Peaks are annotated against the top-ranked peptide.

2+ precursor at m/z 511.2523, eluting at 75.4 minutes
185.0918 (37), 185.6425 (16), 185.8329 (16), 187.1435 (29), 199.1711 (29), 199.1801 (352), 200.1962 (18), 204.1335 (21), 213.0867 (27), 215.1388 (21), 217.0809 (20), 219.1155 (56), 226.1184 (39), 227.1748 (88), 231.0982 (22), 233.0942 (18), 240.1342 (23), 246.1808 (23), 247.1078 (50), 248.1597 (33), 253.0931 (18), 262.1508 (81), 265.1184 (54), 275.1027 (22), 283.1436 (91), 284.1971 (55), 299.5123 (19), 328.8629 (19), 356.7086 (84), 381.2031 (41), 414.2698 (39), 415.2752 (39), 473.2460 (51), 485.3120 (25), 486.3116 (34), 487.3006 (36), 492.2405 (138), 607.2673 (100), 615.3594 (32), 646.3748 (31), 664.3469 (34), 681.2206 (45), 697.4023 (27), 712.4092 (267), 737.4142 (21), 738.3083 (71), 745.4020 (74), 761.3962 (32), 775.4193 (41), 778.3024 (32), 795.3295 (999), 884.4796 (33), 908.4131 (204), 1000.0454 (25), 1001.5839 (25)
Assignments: 795.33 is y7, 199.18 is a2, 908.41 is y8, 492.24 is y4, 607.27 is y5, 227.17 is b2, 262.15 is y2, 738.31 is y6, 284.20 is b3, 778.30 is y7-NH3, 213.09 is internal-TE-H2O, 231.10 is internal-TE, 217.08 is internal-DT
Call: ILGMDTESR (very high)
PTMs: none
Elemental formula: C41H72N12O16S
Monoisotopic mass: 1020.4910 Da
Mass error: -0.9 ppm
Explained intensity: 56%
Protein match: Elongation factor G (fusA-2, Q8KG26)
Precursor neutral mass: 1020.490 Da
Stretches of unproven order: T6-E7, S8-R9

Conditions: The sample derives from Chlorobaculum tepidum TLS. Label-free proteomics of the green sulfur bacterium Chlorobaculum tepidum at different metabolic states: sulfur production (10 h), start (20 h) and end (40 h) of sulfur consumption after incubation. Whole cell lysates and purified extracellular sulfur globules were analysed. The sample: material: whole cell lysate; time: 20 hours post incubation. Enzymatic digestion was performed using trypsin. Method used for fragmentation: HCD.